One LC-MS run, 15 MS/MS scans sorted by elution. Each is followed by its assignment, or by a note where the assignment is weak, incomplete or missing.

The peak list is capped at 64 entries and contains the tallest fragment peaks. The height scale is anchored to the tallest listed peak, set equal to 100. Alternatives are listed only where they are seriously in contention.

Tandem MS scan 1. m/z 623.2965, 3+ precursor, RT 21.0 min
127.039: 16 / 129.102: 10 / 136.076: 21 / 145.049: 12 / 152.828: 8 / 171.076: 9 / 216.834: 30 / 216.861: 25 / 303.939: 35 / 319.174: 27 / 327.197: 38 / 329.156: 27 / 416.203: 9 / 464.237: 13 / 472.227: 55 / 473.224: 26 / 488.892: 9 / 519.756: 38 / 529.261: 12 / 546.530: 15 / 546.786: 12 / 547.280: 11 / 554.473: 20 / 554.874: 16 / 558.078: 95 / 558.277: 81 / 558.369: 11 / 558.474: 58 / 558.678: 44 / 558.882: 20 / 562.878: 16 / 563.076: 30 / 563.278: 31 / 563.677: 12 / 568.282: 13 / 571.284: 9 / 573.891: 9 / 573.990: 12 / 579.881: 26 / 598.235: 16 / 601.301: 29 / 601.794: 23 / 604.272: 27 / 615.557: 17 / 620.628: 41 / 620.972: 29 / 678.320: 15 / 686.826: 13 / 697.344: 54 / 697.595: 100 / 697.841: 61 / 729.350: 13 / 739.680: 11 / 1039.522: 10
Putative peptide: none found

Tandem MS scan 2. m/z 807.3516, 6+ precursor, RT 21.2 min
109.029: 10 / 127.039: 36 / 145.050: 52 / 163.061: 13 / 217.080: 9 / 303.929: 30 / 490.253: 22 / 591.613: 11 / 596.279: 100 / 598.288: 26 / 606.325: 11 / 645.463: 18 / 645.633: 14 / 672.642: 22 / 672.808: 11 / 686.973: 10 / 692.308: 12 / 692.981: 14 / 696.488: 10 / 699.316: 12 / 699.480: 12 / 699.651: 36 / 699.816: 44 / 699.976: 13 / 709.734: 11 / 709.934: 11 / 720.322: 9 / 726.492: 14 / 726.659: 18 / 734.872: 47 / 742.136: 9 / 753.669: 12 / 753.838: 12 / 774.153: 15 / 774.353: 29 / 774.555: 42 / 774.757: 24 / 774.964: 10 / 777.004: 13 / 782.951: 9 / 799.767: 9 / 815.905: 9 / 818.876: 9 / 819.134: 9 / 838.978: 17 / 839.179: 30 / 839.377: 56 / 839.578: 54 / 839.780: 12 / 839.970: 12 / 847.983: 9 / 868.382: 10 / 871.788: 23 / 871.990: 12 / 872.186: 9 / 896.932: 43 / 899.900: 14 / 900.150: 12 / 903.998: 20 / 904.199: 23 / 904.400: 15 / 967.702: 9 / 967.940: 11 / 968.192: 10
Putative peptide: not identified

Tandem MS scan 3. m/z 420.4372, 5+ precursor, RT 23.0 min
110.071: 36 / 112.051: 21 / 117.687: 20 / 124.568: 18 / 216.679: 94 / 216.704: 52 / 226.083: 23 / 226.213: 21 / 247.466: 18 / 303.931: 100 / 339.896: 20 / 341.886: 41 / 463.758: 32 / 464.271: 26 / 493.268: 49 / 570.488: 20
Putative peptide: unknown

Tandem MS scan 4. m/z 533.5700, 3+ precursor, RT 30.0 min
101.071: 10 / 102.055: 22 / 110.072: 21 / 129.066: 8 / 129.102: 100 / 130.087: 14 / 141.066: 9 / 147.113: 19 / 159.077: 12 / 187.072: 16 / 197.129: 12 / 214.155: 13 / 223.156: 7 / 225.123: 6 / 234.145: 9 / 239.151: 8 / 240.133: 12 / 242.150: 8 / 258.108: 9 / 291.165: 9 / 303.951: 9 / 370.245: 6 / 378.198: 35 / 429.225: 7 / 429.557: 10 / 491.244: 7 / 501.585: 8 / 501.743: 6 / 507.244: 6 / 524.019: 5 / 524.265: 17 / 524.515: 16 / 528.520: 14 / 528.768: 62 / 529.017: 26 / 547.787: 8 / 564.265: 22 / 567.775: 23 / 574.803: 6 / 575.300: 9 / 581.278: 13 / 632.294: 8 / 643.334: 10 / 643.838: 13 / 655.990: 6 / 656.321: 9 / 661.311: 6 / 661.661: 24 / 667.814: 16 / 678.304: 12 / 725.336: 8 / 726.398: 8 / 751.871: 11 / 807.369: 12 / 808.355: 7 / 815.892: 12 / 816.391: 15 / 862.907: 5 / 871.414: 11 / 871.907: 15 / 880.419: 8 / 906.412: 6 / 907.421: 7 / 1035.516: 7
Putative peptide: unknown
A peptide near this m/z would explain some peaks: KQIQESEHIKVENGESGSK (4+, m/z 532.52): 147.113 y(1) | 234.145 y(2) | 291.165 y(3) | 370.245 b(3) | 378.198 y(4) | 507.244 y(5) | 564.265 y(6) | 678.304 y(7) | 906.412 y(9)

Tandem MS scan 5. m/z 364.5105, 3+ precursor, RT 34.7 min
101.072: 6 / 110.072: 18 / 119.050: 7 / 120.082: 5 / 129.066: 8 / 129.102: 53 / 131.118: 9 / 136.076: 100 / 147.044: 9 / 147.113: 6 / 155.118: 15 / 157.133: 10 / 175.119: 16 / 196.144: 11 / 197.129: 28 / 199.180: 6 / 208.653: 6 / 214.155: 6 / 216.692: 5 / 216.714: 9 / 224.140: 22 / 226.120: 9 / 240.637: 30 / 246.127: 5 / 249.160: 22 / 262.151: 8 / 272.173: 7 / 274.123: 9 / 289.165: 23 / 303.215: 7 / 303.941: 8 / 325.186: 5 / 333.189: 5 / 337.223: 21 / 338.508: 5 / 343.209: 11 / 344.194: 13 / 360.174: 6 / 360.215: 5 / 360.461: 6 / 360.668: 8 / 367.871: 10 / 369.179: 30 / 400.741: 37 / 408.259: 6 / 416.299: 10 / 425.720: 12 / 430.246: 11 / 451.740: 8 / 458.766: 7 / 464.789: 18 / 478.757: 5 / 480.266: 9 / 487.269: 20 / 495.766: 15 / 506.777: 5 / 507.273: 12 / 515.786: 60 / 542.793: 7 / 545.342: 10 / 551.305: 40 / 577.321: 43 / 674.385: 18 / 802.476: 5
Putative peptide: C(+57.02)QEEELRK (prob. 0.75)
Fragment annotation: 129.102 y(1)-H2O | 674.385 y(5) | 416.299 y(3) | 545.342 y(4) | 303.215 y(2) | 208.653 y(3)++ | 101.072 Imm-Q | 147.113 y(1)

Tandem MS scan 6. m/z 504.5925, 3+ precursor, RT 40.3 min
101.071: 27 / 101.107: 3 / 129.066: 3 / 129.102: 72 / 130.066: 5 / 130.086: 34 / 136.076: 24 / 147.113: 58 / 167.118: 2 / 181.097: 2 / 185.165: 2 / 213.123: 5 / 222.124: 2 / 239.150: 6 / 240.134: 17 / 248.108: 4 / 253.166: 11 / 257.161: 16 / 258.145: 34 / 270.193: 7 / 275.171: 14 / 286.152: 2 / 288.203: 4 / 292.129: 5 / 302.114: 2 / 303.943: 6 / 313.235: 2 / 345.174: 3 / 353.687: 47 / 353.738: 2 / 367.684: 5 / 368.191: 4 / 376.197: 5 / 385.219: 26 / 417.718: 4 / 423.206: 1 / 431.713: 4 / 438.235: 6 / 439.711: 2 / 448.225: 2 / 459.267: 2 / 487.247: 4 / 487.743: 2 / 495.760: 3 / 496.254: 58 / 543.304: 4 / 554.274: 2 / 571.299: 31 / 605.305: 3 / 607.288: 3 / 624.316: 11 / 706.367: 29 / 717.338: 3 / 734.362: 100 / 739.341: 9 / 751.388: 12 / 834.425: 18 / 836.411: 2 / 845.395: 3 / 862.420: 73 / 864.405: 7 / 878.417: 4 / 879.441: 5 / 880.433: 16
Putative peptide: unknown
A peptide near this m/z would explain some peaks: IRDWYQK (2+, m/z 504.77): 147.113 y(1) | 270.193 b(2) | 275.171 y(2) | 385.219 b(3) | 438.235 y(3) | 571.299 b(4) | 624.316 y(4) | 734.362 b(5) | 739.341 y(5) | 862.420 b(6)

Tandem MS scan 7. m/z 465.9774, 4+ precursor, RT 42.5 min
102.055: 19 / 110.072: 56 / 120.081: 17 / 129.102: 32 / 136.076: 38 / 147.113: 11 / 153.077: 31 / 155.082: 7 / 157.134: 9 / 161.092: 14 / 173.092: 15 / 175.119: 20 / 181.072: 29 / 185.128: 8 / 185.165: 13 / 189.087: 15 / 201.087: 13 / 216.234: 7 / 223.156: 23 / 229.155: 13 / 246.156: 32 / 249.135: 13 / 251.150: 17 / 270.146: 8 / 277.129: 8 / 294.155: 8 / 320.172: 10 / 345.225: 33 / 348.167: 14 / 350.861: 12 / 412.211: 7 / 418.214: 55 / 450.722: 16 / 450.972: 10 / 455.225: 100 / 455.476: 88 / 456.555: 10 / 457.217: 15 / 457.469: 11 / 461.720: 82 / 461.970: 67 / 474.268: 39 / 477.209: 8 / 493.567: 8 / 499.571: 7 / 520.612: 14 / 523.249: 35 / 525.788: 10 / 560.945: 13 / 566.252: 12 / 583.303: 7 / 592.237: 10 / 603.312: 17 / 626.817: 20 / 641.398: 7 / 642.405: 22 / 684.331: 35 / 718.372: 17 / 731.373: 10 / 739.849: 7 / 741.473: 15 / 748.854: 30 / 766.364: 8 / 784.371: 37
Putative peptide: unassigned

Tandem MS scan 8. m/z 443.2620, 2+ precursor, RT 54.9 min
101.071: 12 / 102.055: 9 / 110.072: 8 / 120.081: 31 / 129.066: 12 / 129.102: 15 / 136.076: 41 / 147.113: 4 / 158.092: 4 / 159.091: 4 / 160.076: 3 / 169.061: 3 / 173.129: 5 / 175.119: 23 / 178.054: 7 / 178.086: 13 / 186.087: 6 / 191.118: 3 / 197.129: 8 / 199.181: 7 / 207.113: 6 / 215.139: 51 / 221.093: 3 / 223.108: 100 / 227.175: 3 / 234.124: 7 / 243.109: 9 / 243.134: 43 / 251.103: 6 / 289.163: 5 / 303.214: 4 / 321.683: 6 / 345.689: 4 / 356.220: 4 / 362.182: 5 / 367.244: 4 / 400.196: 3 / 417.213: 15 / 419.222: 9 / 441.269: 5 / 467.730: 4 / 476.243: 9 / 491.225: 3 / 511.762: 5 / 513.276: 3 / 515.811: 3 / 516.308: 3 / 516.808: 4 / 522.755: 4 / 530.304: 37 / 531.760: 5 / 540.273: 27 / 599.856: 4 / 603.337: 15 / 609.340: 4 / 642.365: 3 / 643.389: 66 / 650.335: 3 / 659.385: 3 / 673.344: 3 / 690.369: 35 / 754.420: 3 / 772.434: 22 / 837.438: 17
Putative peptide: none found

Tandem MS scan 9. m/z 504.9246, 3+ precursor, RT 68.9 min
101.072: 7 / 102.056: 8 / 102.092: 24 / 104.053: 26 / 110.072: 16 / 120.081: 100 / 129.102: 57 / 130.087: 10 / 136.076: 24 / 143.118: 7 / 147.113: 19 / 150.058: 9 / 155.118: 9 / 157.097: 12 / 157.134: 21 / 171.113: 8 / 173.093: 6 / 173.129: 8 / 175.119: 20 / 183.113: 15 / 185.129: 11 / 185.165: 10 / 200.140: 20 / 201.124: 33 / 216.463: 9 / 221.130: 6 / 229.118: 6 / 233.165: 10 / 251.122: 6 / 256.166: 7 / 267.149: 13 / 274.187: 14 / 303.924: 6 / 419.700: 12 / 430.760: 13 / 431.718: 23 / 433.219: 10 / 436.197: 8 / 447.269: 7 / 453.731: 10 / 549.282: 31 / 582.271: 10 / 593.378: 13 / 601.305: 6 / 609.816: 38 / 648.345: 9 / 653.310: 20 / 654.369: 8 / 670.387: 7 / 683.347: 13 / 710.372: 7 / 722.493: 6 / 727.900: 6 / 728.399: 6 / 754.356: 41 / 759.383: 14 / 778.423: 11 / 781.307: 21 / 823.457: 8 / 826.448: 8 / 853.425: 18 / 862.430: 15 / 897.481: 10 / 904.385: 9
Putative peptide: FFNEDGVIRPYR (prob. 0.70)
Fragment annotation: 120.081 Imm-F | 609.816 y(10)++ | 136.076 Imm-Y | 175.119 y(1) | 430.760 y(7)++ | 267.149 a(2) | 683.347 y(11)++ | 102.056 Imm-E | 601.305 y(10)-NH3++

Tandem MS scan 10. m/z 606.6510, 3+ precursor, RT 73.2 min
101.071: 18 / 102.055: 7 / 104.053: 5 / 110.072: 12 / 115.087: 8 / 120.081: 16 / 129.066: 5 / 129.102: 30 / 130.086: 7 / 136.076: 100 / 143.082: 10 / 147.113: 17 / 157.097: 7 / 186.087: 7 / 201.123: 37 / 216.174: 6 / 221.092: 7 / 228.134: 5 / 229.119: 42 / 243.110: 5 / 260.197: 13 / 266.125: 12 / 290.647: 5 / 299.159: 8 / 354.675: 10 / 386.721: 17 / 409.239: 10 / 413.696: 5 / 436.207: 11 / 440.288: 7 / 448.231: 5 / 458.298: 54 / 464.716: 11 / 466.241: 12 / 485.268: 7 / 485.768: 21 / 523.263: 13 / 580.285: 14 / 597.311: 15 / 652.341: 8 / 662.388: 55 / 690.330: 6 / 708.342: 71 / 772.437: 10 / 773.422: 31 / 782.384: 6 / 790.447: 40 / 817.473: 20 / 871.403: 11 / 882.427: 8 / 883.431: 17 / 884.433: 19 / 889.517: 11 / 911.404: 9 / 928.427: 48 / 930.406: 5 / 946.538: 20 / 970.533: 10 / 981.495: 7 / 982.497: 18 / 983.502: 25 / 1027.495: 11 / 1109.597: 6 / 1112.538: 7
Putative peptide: unknown

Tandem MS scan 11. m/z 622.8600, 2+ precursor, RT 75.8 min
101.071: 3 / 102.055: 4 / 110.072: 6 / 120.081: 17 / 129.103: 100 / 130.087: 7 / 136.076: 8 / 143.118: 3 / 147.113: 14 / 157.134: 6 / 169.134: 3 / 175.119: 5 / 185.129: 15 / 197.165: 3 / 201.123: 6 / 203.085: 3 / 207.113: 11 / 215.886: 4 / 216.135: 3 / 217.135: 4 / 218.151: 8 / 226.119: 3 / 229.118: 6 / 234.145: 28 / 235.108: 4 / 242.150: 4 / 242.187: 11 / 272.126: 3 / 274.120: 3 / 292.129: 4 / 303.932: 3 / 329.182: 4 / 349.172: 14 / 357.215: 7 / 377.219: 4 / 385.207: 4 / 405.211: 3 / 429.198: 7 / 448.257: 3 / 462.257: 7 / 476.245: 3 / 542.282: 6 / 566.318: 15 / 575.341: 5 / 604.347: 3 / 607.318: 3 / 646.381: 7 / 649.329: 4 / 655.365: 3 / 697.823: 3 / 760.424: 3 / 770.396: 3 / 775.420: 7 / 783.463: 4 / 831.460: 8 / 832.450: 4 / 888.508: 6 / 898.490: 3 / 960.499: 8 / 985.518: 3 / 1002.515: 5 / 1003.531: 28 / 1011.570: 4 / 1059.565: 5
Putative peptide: IKDKEQVGSIK (prob. 0.85)
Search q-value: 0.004
Organism: Mus musculus
Fragment annotation: 129.103 y(1)-H2O | 1003.531 y(9) | 566.318 y(10)++ | 147.113 y(1) | 242.187 b(2) | 357.215 b(3) | 130.087 y(1)-NH3 | 888.508 y(8) | 102.055 Imm-E | 101.071 Imm-Q | 898.490 b(8) | 760.424 y(7) | 985.518 b(9)

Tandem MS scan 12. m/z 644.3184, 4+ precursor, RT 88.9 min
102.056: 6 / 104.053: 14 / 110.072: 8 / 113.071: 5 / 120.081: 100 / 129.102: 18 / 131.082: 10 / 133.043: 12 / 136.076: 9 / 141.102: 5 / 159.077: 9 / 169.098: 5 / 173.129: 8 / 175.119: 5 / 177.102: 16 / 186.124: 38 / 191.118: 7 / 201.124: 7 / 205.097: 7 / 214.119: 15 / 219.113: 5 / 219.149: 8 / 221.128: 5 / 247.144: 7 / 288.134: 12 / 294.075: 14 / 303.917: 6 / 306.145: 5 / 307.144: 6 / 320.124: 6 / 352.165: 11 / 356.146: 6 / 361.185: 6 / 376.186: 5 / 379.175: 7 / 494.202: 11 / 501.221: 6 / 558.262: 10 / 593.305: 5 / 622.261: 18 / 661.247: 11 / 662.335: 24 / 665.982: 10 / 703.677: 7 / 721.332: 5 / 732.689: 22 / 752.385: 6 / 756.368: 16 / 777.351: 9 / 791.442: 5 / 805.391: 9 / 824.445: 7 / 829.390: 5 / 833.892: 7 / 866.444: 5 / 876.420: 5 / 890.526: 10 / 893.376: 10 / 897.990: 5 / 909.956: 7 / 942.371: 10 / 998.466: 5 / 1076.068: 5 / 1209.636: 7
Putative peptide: no reliable match
A peptide near this m/z would explain some peaks: GFFIKPTVFGDVQDGM(+15.99)R (3+, m/z 643.99): 175.119 y(1) | 205.097 b(2) | 352.165 b(3) | 379.175 y(3) | 494.202 y(4) | 622.261 y(5) | 721.332 y(6) | 791.442 b(7) | 893.376 y(8) | 1209.636 b(11)

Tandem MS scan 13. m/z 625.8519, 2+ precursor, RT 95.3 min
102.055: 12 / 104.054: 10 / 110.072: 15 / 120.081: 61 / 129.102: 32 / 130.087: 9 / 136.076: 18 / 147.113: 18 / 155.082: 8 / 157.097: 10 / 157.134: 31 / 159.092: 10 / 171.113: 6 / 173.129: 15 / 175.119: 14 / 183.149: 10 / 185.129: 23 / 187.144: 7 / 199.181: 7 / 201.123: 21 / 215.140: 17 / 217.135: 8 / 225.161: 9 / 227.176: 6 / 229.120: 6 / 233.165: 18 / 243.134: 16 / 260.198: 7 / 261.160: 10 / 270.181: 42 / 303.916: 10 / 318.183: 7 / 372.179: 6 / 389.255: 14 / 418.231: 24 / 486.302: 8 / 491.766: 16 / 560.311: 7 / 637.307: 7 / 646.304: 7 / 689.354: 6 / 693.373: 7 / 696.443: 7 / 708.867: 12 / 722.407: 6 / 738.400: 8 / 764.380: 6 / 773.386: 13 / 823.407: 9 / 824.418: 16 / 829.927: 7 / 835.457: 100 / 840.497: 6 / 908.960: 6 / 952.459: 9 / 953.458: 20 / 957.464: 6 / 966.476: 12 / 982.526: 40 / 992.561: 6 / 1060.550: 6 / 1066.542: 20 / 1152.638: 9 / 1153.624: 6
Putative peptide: no reliable match

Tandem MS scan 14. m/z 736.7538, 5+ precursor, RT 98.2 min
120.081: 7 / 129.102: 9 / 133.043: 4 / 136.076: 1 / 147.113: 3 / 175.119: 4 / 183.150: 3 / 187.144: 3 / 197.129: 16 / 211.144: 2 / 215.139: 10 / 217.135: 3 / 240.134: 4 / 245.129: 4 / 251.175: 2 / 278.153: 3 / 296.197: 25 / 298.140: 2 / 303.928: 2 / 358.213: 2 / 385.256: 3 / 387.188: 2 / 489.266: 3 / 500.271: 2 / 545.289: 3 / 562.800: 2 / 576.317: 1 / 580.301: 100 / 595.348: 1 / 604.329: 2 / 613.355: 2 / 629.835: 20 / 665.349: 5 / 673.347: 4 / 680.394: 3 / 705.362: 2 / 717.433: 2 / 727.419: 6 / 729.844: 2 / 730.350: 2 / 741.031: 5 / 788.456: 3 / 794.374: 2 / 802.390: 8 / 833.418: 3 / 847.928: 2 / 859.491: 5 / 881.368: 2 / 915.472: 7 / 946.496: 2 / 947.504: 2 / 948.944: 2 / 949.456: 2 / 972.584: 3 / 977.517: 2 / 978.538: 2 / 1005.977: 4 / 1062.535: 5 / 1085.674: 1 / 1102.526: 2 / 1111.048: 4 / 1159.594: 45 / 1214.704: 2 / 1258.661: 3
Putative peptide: unassigned
A peptide near this m/z would explain some peaks: ITVPFLEQC(+57.02)PIR (2+, m/z 736.90): 175.119 y(1) | 215.139 b(2) | 385.256 y(3) | 545.289 y(4) | 673.347 y(5) | 802.390 y(6) | 915.472 y(7) | 1062.535 y(8) | 1159.594 y(9) | 1258.661 y(10)

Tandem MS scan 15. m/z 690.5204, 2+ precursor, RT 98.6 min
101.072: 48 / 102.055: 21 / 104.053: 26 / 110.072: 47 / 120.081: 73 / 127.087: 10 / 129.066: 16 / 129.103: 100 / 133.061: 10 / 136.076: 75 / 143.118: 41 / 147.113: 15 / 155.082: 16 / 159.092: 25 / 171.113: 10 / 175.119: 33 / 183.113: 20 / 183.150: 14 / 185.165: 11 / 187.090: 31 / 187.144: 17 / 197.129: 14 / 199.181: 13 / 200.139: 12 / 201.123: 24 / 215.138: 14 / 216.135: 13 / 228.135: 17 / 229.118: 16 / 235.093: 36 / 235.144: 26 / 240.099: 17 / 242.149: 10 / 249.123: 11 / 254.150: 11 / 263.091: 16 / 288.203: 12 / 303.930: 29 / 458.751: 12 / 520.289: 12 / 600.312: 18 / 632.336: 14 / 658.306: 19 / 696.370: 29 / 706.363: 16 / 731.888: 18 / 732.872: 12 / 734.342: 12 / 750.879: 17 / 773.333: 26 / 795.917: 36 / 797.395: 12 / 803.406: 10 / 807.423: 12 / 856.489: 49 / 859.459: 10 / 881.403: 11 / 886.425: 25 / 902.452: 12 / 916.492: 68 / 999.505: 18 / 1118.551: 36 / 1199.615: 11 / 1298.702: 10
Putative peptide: unknown
A peptide near this m/z would explain some peaks: LDNNLDSVSLLIDHVC(+57.02)SR (3+, m/z 690.68): 175.119 y(1) | 229.118 b(2) | 658.306 y(5) | 773.333 y(6) | 886.425 y(7) | 999.505 y(8) | 1199.615 y(10)

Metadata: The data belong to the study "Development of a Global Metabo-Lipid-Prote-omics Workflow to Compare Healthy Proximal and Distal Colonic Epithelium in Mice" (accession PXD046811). The origin of the sample is Mus musculus. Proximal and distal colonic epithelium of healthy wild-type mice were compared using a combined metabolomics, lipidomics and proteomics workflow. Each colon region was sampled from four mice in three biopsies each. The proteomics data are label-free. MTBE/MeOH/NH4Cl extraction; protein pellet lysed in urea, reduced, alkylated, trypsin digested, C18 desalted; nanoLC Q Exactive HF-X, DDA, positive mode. Sample conditions: genotype: wild type; health: healthy. The digesting enzyme was trypsin. Data were collected with HCD fragmentation on Q Exactive HF-X.